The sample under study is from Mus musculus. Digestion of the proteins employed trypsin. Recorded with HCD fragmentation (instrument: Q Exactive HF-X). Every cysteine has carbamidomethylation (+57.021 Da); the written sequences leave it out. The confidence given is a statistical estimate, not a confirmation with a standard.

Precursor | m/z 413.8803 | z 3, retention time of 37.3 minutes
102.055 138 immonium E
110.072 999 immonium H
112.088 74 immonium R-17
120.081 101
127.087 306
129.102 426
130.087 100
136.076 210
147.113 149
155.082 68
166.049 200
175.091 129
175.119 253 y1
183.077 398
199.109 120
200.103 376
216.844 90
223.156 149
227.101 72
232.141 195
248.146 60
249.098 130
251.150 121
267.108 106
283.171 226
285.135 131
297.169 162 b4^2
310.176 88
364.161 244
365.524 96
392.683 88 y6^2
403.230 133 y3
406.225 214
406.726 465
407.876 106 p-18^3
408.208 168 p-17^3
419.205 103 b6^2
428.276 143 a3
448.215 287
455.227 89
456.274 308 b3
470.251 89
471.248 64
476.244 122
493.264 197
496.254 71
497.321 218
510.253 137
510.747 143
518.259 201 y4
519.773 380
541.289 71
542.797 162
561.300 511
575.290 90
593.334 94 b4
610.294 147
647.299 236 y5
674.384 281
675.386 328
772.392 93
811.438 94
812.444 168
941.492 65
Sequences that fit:
#1 RWIHEDVER: confident
PTMs: none
Elemental formula: C54H82N18O16
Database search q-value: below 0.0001
Organism: Mus musculus
Neutral mass: 1238.619 Da
Residues whose order the peaks leave open: R1-I3, V7-E8
Looks chimeric with: AQPEHIISEGR/3 at m/z 412.88, with 200.10 [b2] | 232.14 [y2] | 448.22 [y4] | 561.30 [y5] | 674.38 [y6] | 811.44 [y7]